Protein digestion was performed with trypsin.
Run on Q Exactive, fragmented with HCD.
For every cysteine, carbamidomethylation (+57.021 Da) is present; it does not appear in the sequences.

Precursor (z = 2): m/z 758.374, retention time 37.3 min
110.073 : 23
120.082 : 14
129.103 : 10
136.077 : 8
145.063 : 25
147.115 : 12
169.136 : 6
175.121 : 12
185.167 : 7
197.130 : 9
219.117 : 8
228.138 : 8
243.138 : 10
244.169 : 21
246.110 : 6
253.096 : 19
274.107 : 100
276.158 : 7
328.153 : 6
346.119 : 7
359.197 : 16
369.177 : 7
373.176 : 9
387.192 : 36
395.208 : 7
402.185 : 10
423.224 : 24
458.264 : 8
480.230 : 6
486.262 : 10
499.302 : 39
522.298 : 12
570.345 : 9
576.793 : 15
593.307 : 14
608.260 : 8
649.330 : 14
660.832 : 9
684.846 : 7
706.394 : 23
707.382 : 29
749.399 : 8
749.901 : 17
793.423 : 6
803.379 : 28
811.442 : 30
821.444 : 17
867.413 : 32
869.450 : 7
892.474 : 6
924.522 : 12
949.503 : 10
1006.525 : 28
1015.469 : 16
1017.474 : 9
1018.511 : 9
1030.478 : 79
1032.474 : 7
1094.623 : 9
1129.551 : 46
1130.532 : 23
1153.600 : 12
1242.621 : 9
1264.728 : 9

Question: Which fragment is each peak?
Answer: 147.115 = y1 +K, 276.158 = y2 +E, 423.224 = y3 +F, 522.298 = y4 +V, 707.382 = y6 +GQ, 867.413 = y7 +C, 1030.478 = y8 +Y, 1129.551 = y9 +V, 145.063 = b2 +SG, 274.107 = b3 +E, 387.192 = b4 +I, 486.262 = b5 +V, 649.330 = b6 +Y, 129.103 = y1-H2O, 369.177 = b4-H2O, 246.110 = a3, 359.197 = a4, 458.264 = a5, 228.138 = internal QV, 243.138 = internal EI, 346.119 = internal CGQ, 120.082 = imm(F), 136.077 = imm(Y)

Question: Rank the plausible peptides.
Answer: SGEIVYCGQVFEK [firm]

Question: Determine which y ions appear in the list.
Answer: y1, y2, y3, y4, y6, y7, y8 and y9.